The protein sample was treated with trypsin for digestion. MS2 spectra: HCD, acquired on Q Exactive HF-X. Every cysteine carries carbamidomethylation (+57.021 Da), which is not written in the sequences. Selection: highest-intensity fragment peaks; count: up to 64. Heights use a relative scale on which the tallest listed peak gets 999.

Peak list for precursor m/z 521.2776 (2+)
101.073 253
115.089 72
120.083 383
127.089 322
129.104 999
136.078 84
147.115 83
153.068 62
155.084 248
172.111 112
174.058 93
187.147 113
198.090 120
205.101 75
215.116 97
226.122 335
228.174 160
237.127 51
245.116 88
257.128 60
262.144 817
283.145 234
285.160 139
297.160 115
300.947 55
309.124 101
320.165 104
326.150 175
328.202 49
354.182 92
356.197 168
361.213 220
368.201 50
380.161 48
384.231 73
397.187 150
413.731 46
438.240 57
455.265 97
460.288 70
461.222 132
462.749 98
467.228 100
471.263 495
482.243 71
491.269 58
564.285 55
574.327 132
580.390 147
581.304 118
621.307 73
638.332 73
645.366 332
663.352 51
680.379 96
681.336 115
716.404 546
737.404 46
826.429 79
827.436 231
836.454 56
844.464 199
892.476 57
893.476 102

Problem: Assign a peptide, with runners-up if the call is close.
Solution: [Carbamyl]-GPQAANVVKD (highly likely, 85%)

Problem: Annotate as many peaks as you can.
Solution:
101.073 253 Imm-Q
115.089 72 unassigned
120.083 383 unassigned
127.089 322 unassigned
129.104 999 unassigned
136.078 84 unassigned
147.115 83 unassigned
153.068 62 unassigned
155.084 248 unassigned
172.111 112 unassigned
174.058 93 unassigned
187.147 113 unassigned
198.090 120 b2+
205.101 75 unassigned
215.116 97 unassigned
226.122 335 unassigned
228.174 160 unassigned
237.127 51 unassigned
245.116 88 y2-NH3+
257.128 60 int AAN
262.144 817 y2+
283.145 234 unassigned
285.160 139 int ANV
297.160 115 int PQA
300.947 55 unassigned
309.124 101 b3-NH3+
320.165 104 unassigned
326.150 175 b3+
328.202 49 unassigned
354.182 92 unassigned
356.197 168 int AANV
361.213 220 y3+
368.201 50 int PQAA
380.161 48 b4-NH3+
384.231 73 int ANVV
397.187 150 b4+
413.731 46 y8-H2O++
438.240 57 unassigned
455.265 97 unassigned
460.288 70 y4+
461.222 132 unassigned
462.749 98 y9-NH3++
467.228 100 unassigned
471.263 495 y9++
482.243 71 int PQAAN
491.269 58 unassigned
564.285 55 unassigned
574.327 132 y5+
580.390 147 unassigned
581.304 118 unassigned
621.307 73 unassigned
638.332 73 unassigned
645.366 332 y6+
663.352 51 unassigned
680.379 96 unassigned
681.336 115 b7+
716.404 546 y7+
737.404 46 unassigned
826.429 79 unassigned
827.436 231 y8-NH3+
836.454 56 unassigned
844.464 199 y8+
892.476 57 unassigned
893.476 102 unassigned

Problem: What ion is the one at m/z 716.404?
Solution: What appears at m/z 716.404 is y7+, namely the last 7 residues (AANVVKD), charge 1+.

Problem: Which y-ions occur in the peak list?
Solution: y2, y3, y4, y5, y6, y7, y8 and y9.